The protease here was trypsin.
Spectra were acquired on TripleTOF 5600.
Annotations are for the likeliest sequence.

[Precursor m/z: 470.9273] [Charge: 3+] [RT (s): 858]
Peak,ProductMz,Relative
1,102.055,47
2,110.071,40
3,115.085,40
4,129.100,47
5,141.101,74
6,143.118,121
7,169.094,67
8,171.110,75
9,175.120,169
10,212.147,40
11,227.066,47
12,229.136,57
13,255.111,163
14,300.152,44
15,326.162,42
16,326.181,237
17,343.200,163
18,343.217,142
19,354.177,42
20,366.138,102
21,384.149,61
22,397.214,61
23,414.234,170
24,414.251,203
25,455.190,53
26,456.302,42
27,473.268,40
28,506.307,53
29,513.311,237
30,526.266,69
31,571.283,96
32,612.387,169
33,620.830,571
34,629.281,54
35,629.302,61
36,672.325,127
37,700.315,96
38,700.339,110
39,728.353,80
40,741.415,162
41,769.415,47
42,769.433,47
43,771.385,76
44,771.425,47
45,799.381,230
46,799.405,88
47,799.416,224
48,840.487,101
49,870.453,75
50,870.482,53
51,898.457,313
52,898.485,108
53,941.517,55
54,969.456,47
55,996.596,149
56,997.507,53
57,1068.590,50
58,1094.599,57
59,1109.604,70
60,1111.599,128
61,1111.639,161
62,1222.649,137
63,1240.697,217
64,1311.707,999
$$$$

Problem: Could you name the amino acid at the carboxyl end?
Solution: R, that is, arginine.

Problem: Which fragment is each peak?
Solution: 175.120 (y1), 414.251 (y4), 513.311 (y5), 612.387 (y6), 741.415 (y7), 840.487 (y8), 996.596 (y9), 1111.639 (y10), 620.830 (y11++), 1311.707 (y12), 171.110 (b2), 300.152 (b3), 571.283 (b5), 799.405 (b7), 898.457 (b8), 1068.590 (b10), 326.181 (y3-NH3), 397.214 (y4-NH3), 1094.599 (y10-NH3), 1222.649 (y11-H2O), 526.266 (b10-NH3++), 143.118 (a2), 102.055 (imm(E))

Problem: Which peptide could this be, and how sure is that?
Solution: {"VAEDRVEVVAPAR": "near certain"}

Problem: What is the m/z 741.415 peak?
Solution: The ion y7 gives the peak at m/z 741.415; it corresponds to the last 7 residues (EVVAPAR), charge 1+.

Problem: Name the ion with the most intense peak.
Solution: The ion at m/z 1311.707 is y12, corresponding to the last 12 residues (AEDRVEVVAPAR), charge 1+.

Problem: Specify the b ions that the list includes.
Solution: b2, b3, b5, b7, b8 and b10.